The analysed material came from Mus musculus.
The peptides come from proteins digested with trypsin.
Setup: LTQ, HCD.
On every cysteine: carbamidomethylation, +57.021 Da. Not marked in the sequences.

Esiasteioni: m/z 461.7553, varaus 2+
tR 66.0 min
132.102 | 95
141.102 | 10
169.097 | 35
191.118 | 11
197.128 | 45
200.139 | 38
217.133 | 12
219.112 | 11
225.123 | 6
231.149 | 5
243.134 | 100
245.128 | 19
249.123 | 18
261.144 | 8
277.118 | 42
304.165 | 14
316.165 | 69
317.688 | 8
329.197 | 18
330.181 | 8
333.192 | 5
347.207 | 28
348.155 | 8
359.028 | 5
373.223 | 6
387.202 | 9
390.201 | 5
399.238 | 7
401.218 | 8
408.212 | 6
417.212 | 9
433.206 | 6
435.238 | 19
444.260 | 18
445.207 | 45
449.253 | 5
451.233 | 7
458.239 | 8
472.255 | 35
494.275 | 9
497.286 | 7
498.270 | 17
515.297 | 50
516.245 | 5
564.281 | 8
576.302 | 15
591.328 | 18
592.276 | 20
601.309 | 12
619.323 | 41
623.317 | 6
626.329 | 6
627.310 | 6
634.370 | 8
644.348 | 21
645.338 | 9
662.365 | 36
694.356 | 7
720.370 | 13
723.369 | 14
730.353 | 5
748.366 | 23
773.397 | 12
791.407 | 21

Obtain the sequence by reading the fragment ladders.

Precursor (2+) at m/z 461.7553: neutral mass 921.496 Da.

y ladder (C-terminus first), start = water + proton (19.018):
y1 132.102: +113.084 = L/I
y2 261.144: +129.042 = E
y3 408.212: +147.068 = F
y5 576.302: +168.090 = perhaps A + P (order unknown)
y6 723.369: +147.067 = F
The last y ion falls 199.13 short of MH+, which corresponds to perhaps A + K (order unknown)

b ions read from the N-terminal end; the starting point is a proton (1.007):
b2 200.139: +199.132 = perhaps A + K (order unknown)
b3 347.207: +147.068 = F
b4 444.260: +97.053 = P
b5 515.297: +71.037 = A
b6 662.365: +147.068 = F
b7 791.407: +129.042 = E
Step from the last b ion to MH+ less water: 113.09 = L/I

Reading, N- to C-terminus: <gap 199.132>FPAFEL (unresolved stretches are given as masses). Any L could be I.

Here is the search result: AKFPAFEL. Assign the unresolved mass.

Gap 199.132 -> AK (199.132)
Total: 921.496 Da calculated, 921.496 Da from the precursor.

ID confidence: high, 99%
Annotated peaks: {"y1": 132.102, "int(PA-CO)": 141.102, "int(PA)": 169.097, "int(AF-CO)": 191.118, "b2": 200.139, "int(FP-CO)": 217.133, "int(AF)": 219.112, "y2-H2O": 243.134, "int(FP)": 245.128, "int(FE-CO)": 249.123, "y2": 261.144, "int(FE)": 277.118, "int(FPA)": 316.165, "b3-H2O": 329.197, "b3-NH3": 330.181, "b3": 347.207, "int(AFE)": 348.155, "int(KFP)": 373.223, "b7-H2O++": 387.202, "y3-H2O": 390.201, "y3": 408.212, "b4": 444.260, "int(PAFE)": 445.207, "b5-H2O": 497.286, "b5-NH3": 498.270, "b5": 515.297, "y5": 576.302, "a6": 634.370, "b6-NH3": 645.338, "b6": 662.365, "y6": 723.369, "b7-H2O": 773.397, "b7": 791.407}